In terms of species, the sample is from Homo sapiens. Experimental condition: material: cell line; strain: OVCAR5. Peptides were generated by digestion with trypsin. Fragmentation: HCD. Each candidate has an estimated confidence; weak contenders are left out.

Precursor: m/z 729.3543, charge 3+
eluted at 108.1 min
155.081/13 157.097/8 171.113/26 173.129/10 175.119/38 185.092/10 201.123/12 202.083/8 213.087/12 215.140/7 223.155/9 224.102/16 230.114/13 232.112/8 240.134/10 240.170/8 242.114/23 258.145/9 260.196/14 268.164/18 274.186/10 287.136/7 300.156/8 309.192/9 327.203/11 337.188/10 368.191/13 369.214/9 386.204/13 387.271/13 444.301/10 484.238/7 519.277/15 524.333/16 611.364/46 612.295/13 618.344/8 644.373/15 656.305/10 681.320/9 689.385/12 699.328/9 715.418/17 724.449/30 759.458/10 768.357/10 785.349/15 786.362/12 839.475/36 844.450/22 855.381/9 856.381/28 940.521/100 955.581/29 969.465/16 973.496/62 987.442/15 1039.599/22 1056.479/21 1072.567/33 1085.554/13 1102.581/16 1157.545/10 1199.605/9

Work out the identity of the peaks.
  175.119 y1 +R
  274.186 y2 +V
  387.271 y3 +L
  524.333 y4 +H
  611.364 y5 +S
  724.449 y6 +I
  839.475 y7 +D
  940.521 y8 +T
  1039.599 y9 +V
  1199.605 y10 +C(+57.02)
  171.113 b1 +(+42.01)-K
  268.164 b2 +P
  369.214 b3 +T
  484.238 b4 +D
  612.295 b6 +GA
  699.328 b7 +S
  786.362 b8 +S
  987.442 b10 +SN
  681.320 b7-18
  768.357 b8-18
  855.381 b9-18
  856.381 b9-17
  240.170 a2
  173.129 VT-28 internal
  201.123 VT internal
  202.083 SN internal

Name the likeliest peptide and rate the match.
(+42.01)-KPTDGASSSNC(+57.02)VTDISHLVR, probability 99%

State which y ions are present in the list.
y1, y2, y3, y4, y5, y6, y7, y8, y9 and y10.